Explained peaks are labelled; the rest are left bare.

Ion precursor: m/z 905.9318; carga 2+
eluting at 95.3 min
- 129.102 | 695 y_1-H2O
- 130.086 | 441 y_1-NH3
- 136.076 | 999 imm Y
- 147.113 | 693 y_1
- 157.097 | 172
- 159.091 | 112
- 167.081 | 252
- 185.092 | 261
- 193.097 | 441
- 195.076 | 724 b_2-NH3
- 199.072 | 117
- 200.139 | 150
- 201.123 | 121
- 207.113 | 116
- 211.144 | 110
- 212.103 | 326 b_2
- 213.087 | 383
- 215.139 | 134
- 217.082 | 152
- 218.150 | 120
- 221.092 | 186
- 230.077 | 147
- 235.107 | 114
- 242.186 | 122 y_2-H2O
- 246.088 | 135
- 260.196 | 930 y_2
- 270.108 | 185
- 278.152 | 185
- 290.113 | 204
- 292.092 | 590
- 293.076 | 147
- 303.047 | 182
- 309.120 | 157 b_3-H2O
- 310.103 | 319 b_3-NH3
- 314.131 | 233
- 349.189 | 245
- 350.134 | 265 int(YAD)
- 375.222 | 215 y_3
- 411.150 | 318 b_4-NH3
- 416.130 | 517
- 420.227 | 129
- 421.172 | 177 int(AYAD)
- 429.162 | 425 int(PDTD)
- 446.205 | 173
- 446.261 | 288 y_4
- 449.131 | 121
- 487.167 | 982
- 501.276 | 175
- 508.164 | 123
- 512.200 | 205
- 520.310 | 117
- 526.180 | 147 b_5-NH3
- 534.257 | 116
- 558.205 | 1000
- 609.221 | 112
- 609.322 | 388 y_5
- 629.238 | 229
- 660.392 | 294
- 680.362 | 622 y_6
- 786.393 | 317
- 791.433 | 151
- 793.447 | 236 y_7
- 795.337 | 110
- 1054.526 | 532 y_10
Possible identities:
#1 NPDTDTICSAIAYADLK	very strong
PTMs: none | Molecular formula: C77H123N19O29S | Theoretical neutral mass: 1809.8455 Da | Bond coverage: 9 of 16 | Organism: Priestia megaterium | Order not fixed by the main ion series: N1-P2, D3-I7, C8-A10

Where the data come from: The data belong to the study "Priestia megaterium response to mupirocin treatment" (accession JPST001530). The sample under study is from Priestia megaterium NBRC 15308 = ATCC 14581. Proteomic analysis of Priestia megaterium cells on a Q Exactive mass spectrometer. Sample conditions: strain: NBRC 15308 (ATCC 14581). The protease used was trypsin. Note that the instrument was Q Exactive.